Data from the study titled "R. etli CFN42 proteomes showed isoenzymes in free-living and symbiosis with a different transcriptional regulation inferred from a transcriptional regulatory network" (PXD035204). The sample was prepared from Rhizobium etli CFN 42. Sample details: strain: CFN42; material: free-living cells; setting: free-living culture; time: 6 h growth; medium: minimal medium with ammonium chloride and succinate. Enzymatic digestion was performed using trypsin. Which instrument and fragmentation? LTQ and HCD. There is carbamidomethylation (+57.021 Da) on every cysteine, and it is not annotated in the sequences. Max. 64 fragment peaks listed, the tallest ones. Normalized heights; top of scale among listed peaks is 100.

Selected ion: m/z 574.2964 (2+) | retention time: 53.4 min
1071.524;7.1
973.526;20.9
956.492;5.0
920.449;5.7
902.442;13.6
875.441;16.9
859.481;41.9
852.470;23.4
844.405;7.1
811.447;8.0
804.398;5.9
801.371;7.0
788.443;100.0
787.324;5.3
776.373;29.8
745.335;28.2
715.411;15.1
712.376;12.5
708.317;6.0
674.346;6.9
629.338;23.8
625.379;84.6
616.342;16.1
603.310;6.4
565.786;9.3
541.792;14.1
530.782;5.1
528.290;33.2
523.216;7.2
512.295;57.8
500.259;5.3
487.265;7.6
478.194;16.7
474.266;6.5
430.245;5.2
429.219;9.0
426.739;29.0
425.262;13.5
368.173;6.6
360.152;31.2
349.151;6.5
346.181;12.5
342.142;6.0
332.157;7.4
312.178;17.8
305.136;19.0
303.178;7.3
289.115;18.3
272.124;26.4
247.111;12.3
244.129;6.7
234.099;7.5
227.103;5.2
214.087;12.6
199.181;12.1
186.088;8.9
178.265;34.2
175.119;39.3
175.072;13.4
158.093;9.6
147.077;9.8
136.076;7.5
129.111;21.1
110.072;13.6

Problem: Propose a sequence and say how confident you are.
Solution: SSNAYLSLHR, confident

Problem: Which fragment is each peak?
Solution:
  175.119 y1
  312.178 y2
  425.262 y3
  512.295 y4
  625.379 y5
  788.443 y6
  859.481 y7
  430.245 y7(2+)
  973.526 y8
  487.265 y8(2+)
  530.782 y9(2+)
  175.072 b2
  289.115 b3
  360.152 b4
  523.216 b5
  158.093 y1-17
  956.492 y8-17
  342.142 b4-18
  147.077 a2
  332.157 a4
  565.786 precursor-17(2+)
  186.088 int. NA
  349.151 int. NAY
  110.072 imm(H)
  136.076 imm(Y)

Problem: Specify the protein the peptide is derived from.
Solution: Glycosyltransferase protein (RHE_CH04048, Q2K2Z4), residues 268 to 277.